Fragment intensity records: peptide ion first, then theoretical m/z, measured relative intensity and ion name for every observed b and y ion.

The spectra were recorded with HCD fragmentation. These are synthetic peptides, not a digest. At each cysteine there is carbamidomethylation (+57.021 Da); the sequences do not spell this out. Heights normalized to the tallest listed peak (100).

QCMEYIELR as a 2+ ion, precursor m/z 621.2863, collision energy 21
175.119 14 y1
288.203 35 y2
289.096 29 b2
417.246 86 y3
420.137 6 b3
477.242 19 y7++
530.330 66 y4
549.180 6 b4
557.257 9 y8++
693.393 100 y5
712.243 2 b5
822.436 58 y6
825.327 3 b6
953.476 62 y7
1113.507 5 y8

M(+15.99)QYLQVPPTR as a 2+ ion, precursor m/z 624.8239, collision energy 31
175.119 5 y1
276.101 27 b2
373.219 7 y3
439.165 34 b3
470.272 100 y4
552.249 7 b4
569.341 23 y5
680.307 4 b5
697.399 32 y6
779.376 4 b6
810.483 35 y7
973.547 39 y8
1101.605 4 y9

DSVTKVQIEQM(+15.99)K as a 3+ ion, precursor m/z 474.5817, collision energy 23
203.066 17 b2
302.135 2 b3
422.207 2 y3
436.248 3 b8++
510.281 9 y8++
551.249 7 y4
560.805 100 y9++
610.339 76 y10++
653.855 4 y11++
664.333 6 y5
758.404 3 b7
792.392 3 y6
891.460 4 y7

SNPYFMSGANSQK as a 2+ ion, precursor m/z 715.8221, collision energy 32
147.113 11 y1
202.082 46 b2
275.171 5 y2
299.135 13 b3
362.203 12 y3
462.198 6 b4
476.246 13 y4
547.283 6 y5
566.758 1 y10++
604.305 40 y6
609.267 5 b5
615.285 47 y11++
691.337 72 y7
740.307 1 b6
822.377 73 y8
969.446 100 y9
1132.509 32 y10
1229.562 29 y11

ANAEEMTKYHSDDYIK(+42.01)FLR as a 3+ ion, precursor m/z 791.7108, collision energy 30
175.119 14 y1
186.087 100 b2
257.124 37 b3
288.203 6 y2
303.192 2 y4++
386.167 11 b4
435.271 18 y3
515.210 3 b5
588.261 2 b10++
605.377 33 y4
668.338 23 y10++
689.291 3 b12++
718.461 19 y5
746.804 8 b13++
747.298 6 b7
749.870 11 y11++
813.917 25 y12++
864.441 42 y13++
881.524 29 y6
929.961 46 y14++
994.483 60 y15++
996.551 23 y7
1038.456 3 b9
1059.004 54 y16++
1094.523 57 y17++
1111.578 50 y8
1151.544 3 y18++
1198.610 57 y9
1335.669 29 y10
1498.733 18 y11

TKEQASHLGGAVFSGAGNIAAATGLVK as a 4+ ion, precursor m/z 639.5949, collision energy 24
147.113 3 y1
230.150 2 b2
246.181 3 y2
365.727 2 y8++
391.693 1 b7++
416.287 4 y4
422.269 2 y9++
442.898 1 b13+++
448.235 2 b8++
490.916 2 b15+++
514.595 9 b16+++
517.334 9 y5
533.602 7 b17+++
540.775 5 b11++
571.617 9 b18+++
588.372 22 y6
590.309 16 b12++
609.311 35 b19+++
632.990 6 b20+++
656.669 2 b21+++
659.409 53 y7
663.844 16 b13++
707.360 8 b14++
730.446 100 y8
735.870 29 b15++
771.389 20 b16++
782.379 1 b7
799.900 29 b17++
843.530 8 y9
856.921 81 b18++
913.463 6 b19++
948.982 1 b20++
957.573 3 y10
1014.594 3 y11
1179.612 1 b12

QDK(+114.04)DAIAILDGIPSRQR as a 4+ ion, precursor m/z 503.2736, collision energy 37
175.119 12 y1
244.093 3 b2
303.178 4 y2
322.185 28 y5++
407.238 100 y7++
464.752 43 y8++
485.254 3 b8++
486.231 4 b3
521.294 74 y9++
546.311 3 y4
577.836 34 y10++
613.354 49 y11++
643.363 22 y5
669.896 3 y12++
672.295 5 b5
785.379 3 b6
813.469 5 y7
856.416 7 b7
928.496 2 y8

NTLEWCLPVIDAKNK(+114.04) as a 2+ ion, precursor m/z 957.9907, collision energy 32
216.098 28 b2
261.156 10 y1
329.182 18 b3
375.199 13 y2
458.225 22 b4
503.294 21 y3
574.331 28 y4
644.304 11 b5
689.358 29 y5
802.442 20 y6
804.334 6 b6
901.510 4 y7
998.563 100 y8
1111.647 21 y9
1271.678 21 y10
1457.757 20 y11
1586.800 7 y12

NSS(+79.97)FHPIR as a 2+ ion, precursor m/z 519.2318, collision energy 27
175.119 17 y1
202.082 9 b2
261.661 7 y4++
288.203 3 y2
335.195 21 y5++
369.081 4 b3
385.256 100 y3
418.694 12 y6++
522.315 35 y4
653.208 14 b5
669.383 61 y5
836.381 10 y6
863.345 3 b7

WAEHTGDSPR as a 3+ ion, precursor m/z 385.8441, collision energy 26
175.119 14 y1
258.124 1 b2
272.172 19 y2
316.654 7 y6++
359.204 53 y3
385.183 65 y7++
449.704 14 y8++
474.231 24 y4
485.223 100 y9++
531.252 77 y5
632.300 73 y6
769.359 12 y7

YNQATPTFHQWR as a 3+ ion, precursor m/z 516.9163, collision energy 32
175.119 9 y1
278.114 22 b2
313.662 9 y4++
361.198 11 y2
387.196 9 y5++
406.172 5 b3
437.720 12 y6++
486.246 100 y7++
489.257 22 y3
536.770 32 y8++
572.288 8 y9++
578.257 1 b5
626.316 30 y4
636.318 4 y10++
693.339 3 y11++
773.384 22 y5
874.432 18 y6
971.485 56 y7
1072.532 12 y8
1143.569 5 y9

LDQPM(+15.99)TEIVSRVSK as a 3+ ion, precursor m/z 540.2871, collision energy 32
147.113 12 y1
229.118 22 b2
234.145 5 y2
288.677 2 y5++
333.213 2 y3
338.211 5 y6++
357.177 9 b3
394.753 5 y7++
489.314 2 y4
509.798 7 y9++
576.346 19 y5
583.316 8 y10++
631.842 100 y11++
675.415 21 y6
695.872 7 y12++
753.385 15 y13++
788.499 12 y7
917.541 9 y8
1018.589 15 y9
1262.677 2 y11